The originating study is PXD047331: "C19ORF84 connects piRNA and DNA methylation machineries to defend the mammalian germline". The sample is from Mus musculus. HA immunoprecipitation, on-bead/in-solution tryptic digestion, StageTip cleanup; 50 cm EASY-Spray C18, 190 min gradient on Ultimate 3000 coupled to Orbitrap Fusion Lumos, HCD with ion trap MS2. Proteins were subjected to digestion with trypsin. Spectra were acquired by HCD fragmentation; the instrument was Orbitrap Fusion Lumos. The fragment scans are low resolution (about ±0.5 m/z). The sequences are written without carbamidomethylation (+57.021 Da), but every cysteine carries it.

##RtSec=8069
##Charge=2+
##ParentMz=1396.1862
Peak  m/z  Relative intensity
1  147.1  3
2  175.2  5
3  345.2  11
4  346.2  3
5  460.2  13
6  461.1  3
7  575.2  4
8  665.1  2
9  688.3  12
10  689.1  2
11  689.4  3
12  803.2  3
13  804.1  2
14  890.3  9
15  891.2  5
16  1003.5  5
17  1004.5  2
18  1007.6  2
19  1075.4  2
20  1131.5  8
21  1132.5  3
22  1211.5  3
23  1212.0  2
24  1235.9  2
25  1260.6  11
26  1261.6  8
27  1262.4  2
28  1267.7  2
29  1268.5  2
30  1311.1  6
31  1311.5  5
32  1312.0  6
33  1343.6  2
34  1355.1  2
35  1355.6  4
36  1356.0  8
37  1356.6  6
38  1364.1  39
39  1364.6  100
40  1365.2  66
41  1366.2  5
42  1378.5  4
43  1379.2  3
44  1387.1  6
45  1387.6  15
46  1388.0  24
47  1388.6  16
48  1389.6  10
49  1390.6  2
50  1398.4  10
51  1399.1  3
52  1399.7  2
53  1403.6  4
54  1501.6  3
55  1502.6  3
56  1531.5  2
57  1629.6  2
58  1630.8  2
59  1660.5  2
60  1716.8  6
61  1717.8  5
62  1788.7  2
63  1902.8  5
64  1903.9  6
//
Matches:
- GISLNM[+15.9949]EQWSQLKEQISDIDDAVR: 99%
Mods: oxidation on M6; Chemical formula: C118H191N33O43S; Calculated monoisotopic mass: 2790.3494 Da; Error: +3.0 ppm; Share of listed intensity explained: 39%; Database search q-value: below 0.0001; Source protein: Activated RNA polymerase II transcriptional coactivator p15 (Sub1, P11031); Residues: 102-125; Neutral mass: 2790.358 Da; Order not shown by the fragments: G1-I2, S3-Q8, A22-V23
Fragment matches:
* 175.2 = y1
* 345.2 = y3
* 460.2 = y4
* 461.1 = y4+i
* 575.2 = y5
* 688.3 = y6
* 689.1 = y6+i
* 803.2 = y7
* 890.3 = y8
* 891.2 = y8+i
* 1003.5 = y9
* 1004.5 = y9+i
* 1075.4 = b9
* 1131.5 = y10
* 1132.5 = y10+i
* 1260.6 = y11
* 1261.6 = y11+i
* 1311.1 = y22^2
* 1387.1 = prec-H2O^2
* 1388.0 = prec-NH3^2
* 1388.6 = y12
* 1389.6 = y12+i
* 1403.6 = b12
* 1501.6 = y13
* 1502.6 = y13+i
* 1629.6 = y14
* 1630.8 = y14+i
* 1716.8 = y15
* 1717.8 = y15+i
* 1902.8 = y16
* 1903.9 = y16+i